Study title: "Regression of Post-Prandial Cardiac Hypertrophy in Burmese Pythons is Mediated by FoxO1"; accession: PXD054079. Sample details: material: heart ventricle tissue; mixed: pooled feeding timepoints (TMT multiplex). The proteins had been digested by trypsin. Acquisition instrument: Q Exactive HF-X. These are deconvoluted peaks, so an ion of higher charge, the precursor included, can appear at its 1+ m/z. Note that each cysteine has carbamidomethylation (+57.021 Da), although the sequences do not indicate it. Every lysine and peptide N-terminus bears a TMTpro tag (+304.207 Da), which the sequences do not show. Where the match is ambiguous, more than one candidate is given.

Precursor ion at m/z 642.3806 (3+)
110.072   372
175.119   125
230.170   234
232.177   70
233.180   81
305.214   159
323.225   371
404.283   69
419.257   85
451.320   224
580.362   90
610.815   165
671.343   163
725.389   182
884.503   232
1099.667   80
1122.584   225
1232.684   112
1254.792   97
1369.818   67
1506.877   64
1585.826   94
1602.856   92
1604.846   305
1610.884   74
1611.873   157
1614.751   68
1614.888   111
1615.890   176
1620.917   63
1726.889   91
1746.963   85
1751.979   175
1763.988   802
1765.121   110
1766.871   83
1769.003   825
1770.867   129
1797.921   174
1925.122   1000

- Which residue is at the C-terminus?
  K, that is, lysine.

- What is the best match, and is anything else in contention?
  #1 NHDKEIEK (very high)

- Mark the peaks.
  110.072: immonium H | 305.214: cleaved tag | 419.257: b1 | 451.320: y1 | 580.362: y2 | 671.343: b3 | 1232.684: b5 | 1254.792: y5 | 1369.818: y6 | 1506.877: y7 | 1925.122: precursor

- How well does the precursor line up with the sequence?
  Referenced to the computed m/z of 642.3806, the error is 0.0 ppm.

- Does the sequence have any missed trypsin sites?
  The peptide has 1, after K4.